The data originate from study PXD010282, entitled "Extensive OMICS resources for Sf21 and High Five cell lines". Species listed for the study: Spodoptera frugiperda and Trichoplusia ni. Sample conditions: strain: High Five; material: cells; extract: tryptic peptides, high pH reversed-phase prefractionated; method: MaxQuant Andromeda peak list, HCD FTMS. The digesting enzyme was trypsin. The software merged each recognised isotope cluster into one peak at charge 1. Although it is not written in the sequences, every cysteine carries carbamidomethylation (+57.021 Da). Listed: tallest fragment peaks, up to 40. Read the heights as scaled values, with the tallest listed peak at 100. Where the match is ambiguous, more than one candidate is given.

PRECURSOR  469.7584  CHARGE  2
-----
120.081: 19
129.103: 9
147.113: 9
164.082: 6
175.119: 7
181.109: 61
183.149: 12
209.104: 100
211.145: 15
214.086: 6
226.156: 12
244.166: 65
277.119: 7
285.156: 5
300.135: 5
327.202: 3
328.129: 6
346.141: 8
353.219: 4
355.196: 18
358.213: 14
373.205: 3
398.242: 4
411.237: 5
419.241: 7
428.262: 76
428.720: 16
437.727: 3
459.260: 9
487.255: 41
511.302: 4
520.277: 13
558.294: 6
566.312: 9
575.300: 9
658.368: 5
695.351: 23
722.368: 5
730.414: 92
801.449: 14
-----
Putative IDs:
  HAPIFEPK 0.99
Modifications: none
Precursor mass error: +0.1 ppm
Matched intensity: 74%
Bond coverage: 6 of 7
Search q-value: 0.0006
Order taken from the database: P3-I4
Identified fragments: 147.113 y1, 244.166 y2, 373.205 y3, 520.277 y4, 730.414 y6, 801.449 y7, 209.104 b2, 419.241 b4, 566.312 b5, 695.351 b6, 129.103 y1-H2O, 226.156 y2-H2O, 355.196 y3-H2O, 181.109 a2, 183.149 int(PI-CO), 211.145 int(PI), 277.119 int(FE), 358.213 int(PIF), 487.255 int(PIFE), 120.081 Imm-F